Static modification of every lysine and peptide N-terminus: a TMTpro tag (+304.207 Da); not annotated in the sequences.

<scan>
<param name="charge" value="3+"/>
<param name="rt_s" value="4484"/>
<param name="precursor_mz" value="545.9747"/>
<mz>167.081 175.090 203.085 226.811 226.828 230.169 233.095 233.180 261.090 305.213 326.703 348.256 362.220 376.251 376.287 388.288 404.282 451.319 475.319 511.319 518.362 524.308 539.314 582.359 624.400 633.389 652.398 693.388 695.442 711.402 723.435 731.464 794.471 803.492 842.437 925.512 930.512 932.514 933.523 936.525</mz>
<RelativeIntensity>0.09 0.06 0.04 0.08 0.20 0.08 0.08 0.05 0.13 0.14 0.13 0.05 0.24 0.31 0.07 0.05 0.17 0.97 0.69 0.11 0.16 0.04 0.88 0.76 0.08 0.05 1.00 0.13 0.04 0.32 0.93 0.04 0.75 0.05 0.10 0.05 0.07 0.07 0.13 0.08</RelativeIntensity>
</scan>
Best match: AYIAAMEMK (confidence 0.99)
Calculated mass: 1634.9021 Da | Mass error: +0.1 ppm | Share of listed intensity explained: 73% | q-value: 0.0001 | Measured neutral mass: 1634.902 Da
Matched peaks:
| m/z | ion |
|---|---|
| 451.319 | y1+ |
| 582.359 | y2+ |
| 711.402 | y3+ |
| 842.437 | y4+ |
| 376.251 | b1+ |
| 539.314 | b2+ |
| 652.398 | b3+ |
| 723.435 | b4+ |
| 794.471 | b5+ |
| 925.512 | b6+ |
| 693.388 | y3-H2O+ |
| 348.256 | a1+ |
| 511.319 | a2+ |
| 624.400 | a3+ |
| 695.442 | a4+ |
| 175.090 | int(AM-CO) |
| 203.085 | int(AM) |
| 233.095 | int(ME-CO) |
| 261.090 | int(ME) |
| 305.213 | cleaved tag |

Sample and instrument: Protein cleavage by trypsin. Instrument of acquisition: Orbitrap Fusion Lumos.